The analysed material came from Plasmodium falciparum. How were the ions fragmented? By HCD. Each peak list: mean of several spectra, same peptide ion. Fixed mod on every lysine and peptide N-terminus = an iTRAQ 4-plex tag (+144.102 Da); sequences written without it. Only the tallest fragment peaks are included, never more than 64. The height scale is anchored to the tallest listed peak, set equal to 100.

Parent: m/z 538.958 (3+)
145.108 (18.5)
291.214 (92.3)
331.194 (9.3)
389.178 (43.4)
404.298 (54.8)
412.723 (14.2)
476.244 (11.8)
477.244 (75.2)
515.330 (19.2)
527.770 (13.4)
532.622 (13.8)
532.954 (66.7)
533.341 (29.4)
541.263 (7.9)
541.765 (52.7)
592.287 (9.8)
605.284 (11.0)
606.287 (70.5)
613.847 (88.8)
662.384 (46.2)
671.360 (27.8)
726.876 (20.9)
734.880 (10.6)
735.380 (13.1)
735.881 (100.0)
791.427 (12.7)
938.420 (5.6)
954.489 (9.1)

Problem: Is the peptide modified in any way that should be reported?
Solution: None to report.

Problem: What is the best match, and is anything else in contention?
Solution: EDKYEEEIK (0.99)

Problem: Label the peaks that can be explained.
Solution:
m/z 145.108: whole tag
m/z 291.214: y(1)
m/z 331.194: b(3)^2
m/z 389.178: b(2)
m/z 404.298: y(2)
m/z 412.723: b(4)^2
m/z 477.244: b(5)^2
m/z 515.330: y(3)-H2O
m/z 532.954: precursor-H2O^3
m/z 533.341: y(3)
m/z 541.765: b(6)^2
m/z 606.287: b(7)^2
m/z 613.847: y(7)^2
m/z 662.384: y(4)
m/z 671.360: y(8)^2
m/z 791.427: y(5)
m/z 954.489: y(6)

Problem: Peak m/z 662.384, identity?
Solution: Ion y(4) is the peak at m/z 662.384: the last 4 residues (EEIK), charge 1+.

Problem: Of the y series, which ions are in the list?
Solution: y1, y2, y3, y4, y5, y6, y7 and y8.

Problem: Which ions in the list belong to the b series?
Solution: b2, b3, b4, b5, b6 and b7.